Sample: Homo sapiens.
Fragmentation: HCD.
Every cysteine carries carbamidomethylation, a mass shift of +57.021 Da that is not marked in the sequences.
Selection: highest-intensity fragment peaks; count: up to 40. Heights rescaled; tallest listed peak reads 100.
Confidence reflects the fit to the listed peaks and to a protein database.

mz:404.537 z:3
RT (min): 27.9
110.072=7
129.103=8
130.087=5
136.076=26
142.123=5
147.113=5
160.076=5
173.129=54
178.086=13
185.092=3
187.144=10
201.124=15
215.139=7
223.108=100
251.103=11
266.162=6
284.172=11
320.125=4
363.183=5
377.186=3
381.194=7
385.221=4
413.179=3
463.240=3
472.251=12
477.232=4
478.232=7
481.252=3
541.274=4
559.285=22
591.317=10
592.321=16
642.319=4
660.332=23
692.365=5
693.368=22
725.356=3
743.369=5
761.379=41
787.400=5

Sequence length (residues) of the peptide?
Its length is 11 residues.

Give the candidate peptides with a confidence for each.
SYSLTTSSTHK
Confidence in the match: secure

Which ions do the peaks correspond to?
147.11 [y1], 284.17 [y2], 385.22 [y3], 472.25 [y4], 559.29 [y5], 660.33 [y6], 761.38 [y7], 381.19 [y7^2], 481.25 [y9^2], 251.10 [b2], 129.10 [y1-18], 130.09 [y1-17], 266.16 [y2-18], 541.27 [y5-18], 642.32 [y6-18], 743.37 [y7-18], 320.13 [b3-18], 223.11 [a2], 173.13 [int(SL-28)], 187.14 [int(LT-28)], 201.12 [int(SL)], 215.14 [int(LT)], 413.18 [int(SSTH)], 110.07 [immonium H], 136.08 [immonium Y]

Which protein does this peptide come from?
Ras-related protein Rab-40A (RAB40A, Q8WXH6), residues 240 to 250 (other genes whose proteins hold it: 2).

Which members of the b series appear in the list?
b2.

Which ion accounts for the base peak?
The annotation at m/z 223.108 is a2, which stands for the first 2 residues (SY), charge 1+, minus CO.

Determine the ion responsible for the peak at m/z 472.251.
The peak at m/z 472.251 is assigned to y4, which represents the last 4 residues (STHK), charge 1+.